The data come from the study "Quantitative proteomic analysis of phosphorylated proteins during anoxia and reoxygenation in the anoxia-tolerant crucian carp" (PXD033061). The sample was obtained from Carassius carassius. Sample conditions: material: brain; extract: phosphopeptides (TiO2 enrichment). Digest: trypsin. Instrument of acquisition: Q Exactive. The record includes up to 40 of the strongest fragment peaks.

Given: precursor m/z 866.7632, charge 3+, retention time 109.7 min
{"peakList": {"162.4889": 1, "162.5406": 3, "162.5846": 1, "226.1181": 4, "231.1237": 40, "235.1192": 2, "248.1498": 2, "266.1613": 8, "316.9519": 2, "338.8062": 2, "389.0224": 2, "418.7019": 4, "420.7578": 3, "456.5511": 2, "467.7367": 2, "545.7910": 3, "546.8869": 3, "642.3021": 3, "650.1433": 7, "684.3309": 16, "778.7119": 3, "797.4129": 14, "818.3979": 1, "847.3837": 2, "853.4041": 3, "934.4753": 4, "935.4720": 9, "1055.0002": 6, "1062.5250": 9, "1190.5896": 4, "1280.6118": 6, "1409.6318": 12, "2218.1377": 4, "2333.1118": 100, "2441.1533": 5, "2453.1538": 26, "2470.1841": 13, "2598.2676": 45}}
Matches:
1. KHPQSALEQAVESMGAHLSAYTSR (0.90)
Modified residues: none
Mass error: +0.8 ppm
Backbone bonds with an ion: 9 of 23
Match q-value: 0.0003
From protein: Mitochondrial-processing peptidase subunit beta (uqcrc1, A0A6P6KD48)
Ions assigned: internal PQ at 226.12; internal HP at 235.12; b2-H2O at 248.15; b2 at 266.16; y8^2+ at 467.74; b10^2+ at 545.79; y6 at 684.33; y7 at 797.41; y8 at 934.48; y10 at 1062.53; y12 at 1280.61; y13 at 1409.63; y22 at 2333.11; y23-NH3 at 2453.15; y23 at 2470.18; p at 2598.27